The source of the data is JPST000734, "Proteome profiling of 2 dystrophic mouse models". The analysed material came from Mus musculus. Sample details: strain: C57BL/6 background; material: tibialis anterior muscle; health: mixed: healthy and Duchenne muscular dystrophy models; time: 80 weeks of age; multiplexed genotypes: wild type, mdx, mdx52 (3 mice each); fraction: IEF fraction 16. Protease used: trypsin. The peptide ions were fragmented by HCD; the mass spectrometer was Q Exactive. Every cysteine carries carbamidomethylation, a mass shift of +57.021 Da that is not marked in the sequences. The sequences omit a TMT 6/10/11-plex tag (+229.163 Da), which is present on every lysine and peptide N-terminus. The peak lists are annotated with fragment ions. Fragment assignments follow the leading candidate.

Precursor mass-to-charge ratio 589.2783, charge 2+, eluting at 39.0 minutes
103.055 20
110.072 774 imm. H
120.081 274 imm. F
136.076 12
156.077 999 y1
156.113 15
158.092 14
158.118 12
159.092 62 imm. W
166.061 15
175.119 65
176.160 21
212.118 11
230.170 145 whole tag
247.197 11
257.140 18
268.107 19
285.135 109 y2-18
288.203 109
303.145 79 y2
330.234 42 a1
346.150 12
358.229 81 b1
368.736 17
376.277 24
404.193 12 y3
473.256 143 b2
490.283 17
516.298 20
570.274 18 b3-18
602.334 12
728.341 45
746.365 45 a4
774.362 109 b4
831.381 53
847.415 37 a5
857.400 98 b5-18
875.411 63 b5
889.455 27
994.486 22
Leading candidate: QDDWTFH
Reliability: 0.95
Could also be: none close
Mods: only the fixed ones | Mass error: +1.5 ppm | Neutral mass: 1176.542 Da | Specificity: one end was not made by the enzyme | Order taken from the database: D3-W4